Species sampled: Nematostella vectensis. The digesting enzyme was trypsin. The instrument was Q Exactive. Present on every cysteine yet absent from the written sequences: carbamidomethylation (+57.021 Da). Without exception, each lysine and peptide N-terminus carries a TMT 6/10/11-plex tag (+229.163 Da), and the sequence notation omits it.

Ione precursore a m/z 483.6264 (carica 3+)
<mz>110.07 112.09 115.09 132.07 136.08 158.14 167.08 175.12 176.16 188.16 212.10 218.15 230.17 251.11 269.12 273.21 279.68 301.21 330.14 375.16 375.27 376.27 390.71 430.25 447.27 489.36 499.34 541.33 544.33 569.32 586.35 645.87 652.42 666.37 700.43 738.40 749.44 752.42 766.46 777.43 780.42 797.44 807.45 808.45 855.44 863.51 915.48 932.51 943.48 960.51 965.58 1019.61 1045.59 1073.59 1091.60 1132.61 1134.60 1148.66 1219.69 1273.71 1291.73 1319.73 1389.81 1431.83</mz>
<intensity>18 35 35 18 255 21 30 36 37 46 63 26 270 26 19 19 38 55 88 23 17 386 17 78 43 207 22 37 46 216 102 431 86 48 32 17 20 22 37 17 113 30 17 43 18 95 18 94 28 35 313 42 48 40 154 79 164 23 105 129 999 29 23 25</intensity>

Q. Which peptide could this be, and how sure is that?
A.
- AERPNYLK	0.99

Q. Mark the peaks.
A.
112.09 → Imm-R-NH3
136.08 → Imm-Y
230.17 → whole tag
273.21 → a1
301.21 → b1
375.16 → internal PNY
376.27 → y1
390.71 → b5-NH3++
430.25 → b2
489.36 → y2
569.32 → b3-NH3
586.35 → b3
652.42 → y3
666.37 → b4-NH3
749.44 → y4-NH3
766.46 → y4
780.42 → b5-NH3
797.44 → b5
863.51 → y5
932.51 → a6
943.48 → b6-NH3
960.51 → b6
1019.61 → y6
1045.59 → a7
1073.59 → b7
1148.66 → y7

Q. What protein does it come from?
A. Protein transport protein Sec24C (NEMVEDRAFT_v1g103120, A7S3D9), residues 880 to 887.

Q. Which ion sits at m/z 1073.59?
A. m/z 1073.59: b7, the first 7 residues (AERPNYL), charge 1+.

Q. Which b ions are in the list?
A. b1, b2, b3, b5, b6 and b7.

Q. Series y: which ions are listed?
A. y1, y2, y3, y4, y5, y6 and y7.